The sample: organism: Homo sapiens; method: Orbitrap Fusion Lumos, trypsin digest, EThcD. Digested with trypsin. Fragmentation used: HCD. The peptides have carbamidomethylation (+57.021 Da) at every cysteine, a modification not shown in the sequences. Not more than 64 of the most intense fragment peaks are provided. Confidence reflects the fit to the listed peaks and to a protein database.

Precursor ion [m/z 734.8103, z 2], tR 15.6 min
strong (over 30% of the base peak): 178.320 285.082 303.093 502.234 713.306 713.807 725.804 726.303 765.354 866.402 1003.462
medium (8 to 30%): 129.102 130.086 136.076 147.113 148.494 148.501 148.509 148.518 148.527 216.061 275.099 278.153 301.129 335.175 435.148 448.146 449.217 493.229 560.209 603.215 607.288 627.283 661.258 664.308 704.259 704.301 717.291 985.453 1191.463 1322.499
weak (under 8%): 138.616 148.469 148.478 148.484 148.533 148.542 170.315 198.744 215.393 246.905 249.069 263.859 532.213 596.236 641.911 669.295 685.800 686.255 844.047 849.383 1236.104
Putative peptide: [Carbamyl]-GDSYHTTGGTNGMK
Est. probability: 0.85
Alternative assignments: other (0.15)
Formula: C58H89N19O24S; Mass error: +0.8 ppm; Cleavages seen: 11 of 13; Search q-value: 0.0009; Order taken from the database: G1-D2, G9-T10
Interpreted peaks:
147.113	y1
278.153	y2
335.175	y3
449.217	y4
607.288	y6
664.308	y7
765.354	y8
866.402	y9
1003.462	y10
502.234	y10++
627.283	y12++
216.061	b2
303.093	b3
603.215	b5
704.259	b6
1191.463	b12
596.236	b12++
1322.499	b13
129.102	y1-H2O
130.086	y1-NH3
849.383	y9-NH3
985.453	y10-H2O
493.229	y10-H2O++
285.082	b3-H2O
448.146	b4-H2O
686.255	b6-H2O
275.099	a3
725.804	p-H2O++
301.129	int. YH
136.076	imm Y
726.303	p-H2O++ 13C